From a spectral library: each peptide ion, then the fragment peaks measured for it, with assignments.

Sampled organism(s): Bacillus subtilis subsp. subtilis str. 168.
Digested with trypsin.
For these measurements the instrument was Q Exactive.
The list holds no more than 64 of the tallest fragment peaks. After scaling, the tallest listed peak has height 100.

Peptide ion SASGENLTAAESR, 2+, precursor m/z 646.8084
129.302	11	?
131.081	64	a2
138.055	17	?
159.076	57	b2
166.053	11	?
175.120	13	y1
204.086	12	?
262.151	61	y2
271.673	14	?
274.102	14	internal SGE
304.901	12	?
335.918	12	?
447.488	12	?
462.228	13	y4
533.266	44	y5
634.314	100	y6
705.243	13	?
747.401	37	y7
861.439	39	y8
1047.512	19	y10
1134.526	33	y11
Chance of being right: 0.99

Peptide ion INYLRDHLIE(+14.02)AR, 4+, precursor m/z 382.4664
107.049	4	?
110.072	35	imm. H
112.087	3	imm. R-NH3
115.087	3	?
116.071	10	?
119.050	4	?
120.081	32	?
129.102	9	?
130.086	5	?
136.076	50	imm. Y
146.060	6	?
147.113	6	?
158.092	12	y1-NH3
164.070	5	?
175.119	42	y1
183.113	6	?
191.082	3	?
197.128	5	?
199.180	13	internal LI-CO
200.140	5	a2
207.113	23	?
211.833	9	?
217.137	5	?
227.177	4	internal LI
228.134	3	b2
229.130	10	y2-NH3
229.155	4	internal IE(+14.02)-CO
233.091	4	?
235.108	5	?
242.149	4	?
246.156	14	y2
249.161	3	?
250.119	26	?
257.151	4	internal IE(+14.02)
311.171	4	?
354.176	7	?
357.185	3	?
371.201	4	y3-H2O
372.190	3	y3-NH3
377.686	4	?
389.214	77	y3
434.231	4	?
437.239	5	?
494.284	4	?
502.299	100	y4
512.286	3	y8++
522.278	4	internal LRDH
548.287	4	internal YLRD
615.385	22	y5
655.356	4	?
657.352	7	?
662.327	11	?
685.348	10	?
752.429	3	?
765.335	4	?
771.388	24	?
781.372	4	?
782.361	10	?
799.385	27	?
884.476	13	?
912.459	4	?
1136.655	19	y9
1146.639	9	?
1299.718	9	y10
Chance of being right: 0.90

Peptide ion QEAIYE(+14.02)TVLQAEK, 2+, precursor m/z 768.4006
101.072	24	a1
102.056	9	imm. E
116.071	13	?
120.081	87	?
129.066	11	?
129.103	39	y1-H2O
130.066	12	?
130.087	18	y1-NH3
136.076	44	imm. Y
141.103	11	?
145.097	46	?
147.113	40	y1
155.081	12	?
157.134	23	?
159.092	29	?
165.103	9	?
173.092	83	internal EA-CO
183.077	9	internal EA-H2O
195.076	12	?
199.181	13	?
200.140	18	?
201.087	39	internal EA
210.616	16	?
212.103	18	?
213.087	12	?
230.114	33	a2
240.098	30	b2-H2O
241.081	22	b2-NH3
242.149	14	internal LQ
258.109	67	b2
258.145	17	y2-H2O
270.109	21	?
276.158	16	y2
286.176	38	?
307.131	10	internal YE(+14.02)
311.136	39	b3-H2O
312.118	26	b3-NH3
329.146	88	b3
347.194	26	y3
369.177	9	?
390.165	9	?
396.225	11	?
397.208	48	?
424.219	20	b4-H2O
425.201	29	b4-NH3
442.226	14	b4
458.226	11	y4-NH3
475.252	30	y4
588.339	31	y5
675.357	12	?
687.409	14	y6
759.403	15	precursor-H2O++
788.455	48	y7
813.376	11	?
822.431	16	?
921.488	12	?
930.457	9	b8-H2O
931.512	38	y8
1093.542	16	?
1094.574	100	y9
1190.597	65	?
1207.661	13	y10
1278.692	29	y11
1903.833	11	?
Chance of being right: 0.90

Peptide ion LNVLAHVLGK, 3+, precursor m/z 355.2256
110.072	24	imm. H
129.103	20	y1-H2O
130.086	10	y1-NH3
141.102	15	?
147.113	17	y1
169.097	20	?
179.665	4	?
181.862	3	?
183.113	17	?
185.165	17	?
186.124	76	y2-H2O
197.093	5	?
204.134	25	y2
209.104	22	?
211.108	12	b2-NH3
213.160	6	?
214.119	16	?
228.135	13	b2
236.596	4	?
237.135	10	?
265.155	4	?
268.978	11	?
282.180	11	?
285.010	100	?
303.021	19	?
304.800	4	?
308.171	24	internal AHV
312.696	7	y6++
317.218	18	y3
322.188	17	internal LAH
373.079	11	?
393.258	11	?
416.287	16	y4
421.256	22	internal VLAH
534.339	7	?
553.346	10	y5
606.380	4	?
624.391	25	?
625.379	8	?
737.465	29	y7
739.428	4	?
747.447	7	b7
871.979	5	?
Chance of being right: 0.99